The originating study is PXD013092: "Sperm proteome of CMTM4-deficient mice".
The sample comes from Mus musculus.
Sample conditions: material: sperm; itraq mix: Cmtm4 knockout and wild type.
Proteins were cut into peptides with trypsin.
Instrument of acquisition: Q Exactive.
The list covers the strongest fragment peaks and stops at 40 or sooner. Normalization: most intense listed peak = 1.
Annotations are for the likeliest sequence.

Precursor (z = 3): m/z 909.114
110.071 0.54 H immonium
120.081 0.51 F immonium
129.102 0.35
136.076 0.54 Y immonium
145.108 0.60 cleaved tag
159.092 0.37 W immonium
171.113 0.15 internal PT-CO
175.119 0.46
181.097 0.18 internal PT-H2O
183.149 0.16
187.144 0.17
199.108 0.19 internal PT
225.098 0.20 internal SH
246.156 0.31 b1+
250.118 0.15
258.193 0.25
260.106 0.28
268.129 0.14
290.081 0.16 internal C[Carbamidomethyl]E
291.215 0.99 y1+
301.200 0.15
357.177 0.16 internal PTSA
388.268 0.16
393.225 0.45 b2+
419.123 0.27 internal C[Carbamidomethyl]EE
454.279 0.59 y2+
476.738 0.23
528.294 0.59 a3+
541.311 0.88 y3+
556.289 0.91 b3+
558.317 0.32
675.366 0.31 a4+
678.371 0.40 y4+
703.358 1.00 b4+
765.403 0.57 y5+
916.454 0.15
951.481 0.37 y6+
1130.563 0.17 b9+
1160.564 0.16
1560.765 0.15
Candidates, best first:
* [iTRAQ4plex]-TFYFPTSAALC[Carbamidomethyl]EEIWSHSYK[iTRAQ4plex] (0.99)
Mods: an iTRAQ 4-plex tag on the N-terminus, carbamidomethylation on C11 and an iTRAQ 4-plex tag on K20; Explained intensity: 78%; Bond coverage: 11 of 19; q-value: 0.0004; Protein: Folate receptor alpha (Folr1, P35846); Measured neutral mass: 2724.320 Da; Termini: one end was not made by the enzyme; Order not fixed by the main ion series: P5-A9, L10-I14